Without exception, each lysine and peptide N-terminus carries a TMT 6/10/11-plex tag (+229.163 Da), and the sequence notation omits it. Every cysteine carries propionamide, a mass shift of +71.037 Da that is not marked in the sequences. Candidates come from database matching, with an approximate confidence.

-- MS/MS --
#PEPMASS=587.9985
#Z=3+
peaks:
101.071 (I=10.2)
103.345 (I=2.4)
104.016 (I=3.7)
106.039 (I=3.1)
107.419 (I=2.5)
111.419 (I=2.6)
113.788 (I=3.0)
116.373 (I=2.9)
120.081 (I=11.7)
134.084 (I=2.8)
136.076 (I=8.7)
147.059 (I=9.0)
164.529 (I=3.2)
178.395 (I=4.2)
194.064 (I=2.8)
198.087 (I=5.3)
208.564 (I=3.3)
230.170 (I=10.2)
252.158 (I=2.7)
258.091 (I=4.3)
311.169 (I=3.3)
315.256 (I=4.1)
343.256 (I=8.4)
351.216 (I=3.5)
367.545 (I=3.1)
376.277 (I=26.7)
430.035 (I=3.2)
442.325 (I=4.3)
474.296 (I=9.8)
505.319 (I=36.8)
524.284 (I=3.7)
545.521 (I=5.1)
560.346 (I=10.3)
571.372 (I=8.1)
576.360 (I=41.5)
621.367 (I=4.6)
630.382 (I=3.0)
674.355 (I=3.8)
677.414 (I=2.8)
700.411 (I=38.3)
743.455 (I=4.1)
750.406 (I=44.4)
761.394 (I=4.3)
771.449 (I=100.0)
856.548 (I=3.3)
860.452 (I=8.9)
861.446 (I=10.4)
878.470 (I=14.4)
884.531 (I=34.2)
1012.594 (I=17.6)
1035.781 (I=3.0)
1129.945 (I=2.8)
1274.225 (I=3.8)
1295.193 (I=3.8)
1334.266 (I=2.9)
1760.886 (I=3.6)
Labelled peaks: 376.28 [y1 +K], 505.32 [y2 +E], 576.36 [y3 +A], 750.41 [y4 +C], 878.47 [y5 +Q], 343.26 [b1 +L], 442.33 [b2 +V], 571.37 [b3 +E], 700.41 [b4 +E], 771.45 [b5 +A], 884.53 [b6 +I], 1012.59 [b7 +Q], 860.45 [y5-18], 861.45 [y5-17], 743.46 [a5], 101.07 [imm. Q], 230.17 [intact tag]
Putative peptide: LVEEAIQCAEK - 99%
Theoretical neutral mass: 1760.9748 Da; Explained intensity: 72%; Source protein: Enoyl-CoA hydratase, mitochondrial (Echs1, Q8BH95); Protein positions: 218-228; Precursor neutral mass: 1760.974 Da

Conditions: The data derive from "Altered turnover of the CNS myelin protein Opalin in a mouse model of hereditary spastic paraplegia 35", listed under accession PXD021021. Species: Mus musculus. The study asks how loss of fatty acid 2-hydroxylase (FA2H), the cause of spastic paraplegia 35, changes the protein make-up of central nervous system myelin. Brain myelin from wild-type and FA2H knockout mice aged 6, 13 and 17 months was compared by TMT-labelled quantitative proteomics. Recorded for this sample: material: brain myelin; mixed conditions: wild type and FA2H knockout at 6, 13 and 17 months. Enzyme: trypsin. The instrument in this experiment was LTQ Orbitrap Velos. The software merged each recognised isotope cluster into one peak at charge 1.